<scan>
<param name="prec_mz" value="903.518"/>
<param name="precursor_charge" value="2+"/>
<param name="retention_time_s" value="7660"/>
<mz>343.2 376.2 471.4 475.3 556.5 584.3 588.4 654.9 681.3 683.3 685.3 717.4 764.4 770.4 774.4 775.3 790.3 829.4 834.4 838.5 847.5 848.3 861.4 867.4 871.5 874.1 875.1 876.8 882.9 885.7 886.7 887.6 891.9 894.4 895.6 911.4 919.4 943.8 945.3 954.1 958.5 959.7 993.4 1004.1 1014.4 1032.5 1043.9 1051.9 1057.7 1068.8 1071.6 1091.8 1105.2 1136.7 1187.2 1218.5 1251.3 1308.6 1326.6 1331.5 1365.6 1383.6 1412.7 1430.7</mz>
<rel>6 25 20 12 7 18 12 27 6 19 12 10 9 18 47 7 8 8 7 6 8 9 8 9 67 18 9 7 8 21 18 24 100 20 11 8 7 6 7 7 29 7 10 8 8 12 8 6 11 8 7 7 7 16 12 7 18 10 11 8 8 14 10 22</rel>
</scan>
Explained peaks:
ion	m/z
y1	376.2
y2	475.3
y3	588.4
y4	717.4
y5	774.4
y6	887.6
y7	958.5
y8	1057.7
b8	848.3
b9	919.4
b10	1032.5
b12	1218.5
b13	1331.5
b14	1430.7
y13-H2O++	764.4
b10-H2O	1014.4
b11-H2O	1071.6
b14-H2O	1412.7
prec-H2O++	894.4
y5 isotope	775.3
y7 isotope	959.7
Proposed peptides:
1. FISADQSVALGELVK[TMT6plex], 99%
Bond coverage: 8 of 14; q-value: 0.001; Taxon: Homo sapiens; Neutral mass: 1805.021 Da; Order taken from the database: F1-S7

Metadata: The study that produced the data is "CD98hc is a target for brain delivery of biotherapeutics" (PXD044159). Organism(s): Homo sapiens. Digest: trypsin. Data were collected with CID fragmentation on Orbitrap Fusion. Low-resolution MS/MS; allow 0.5 m/z on fragment masses.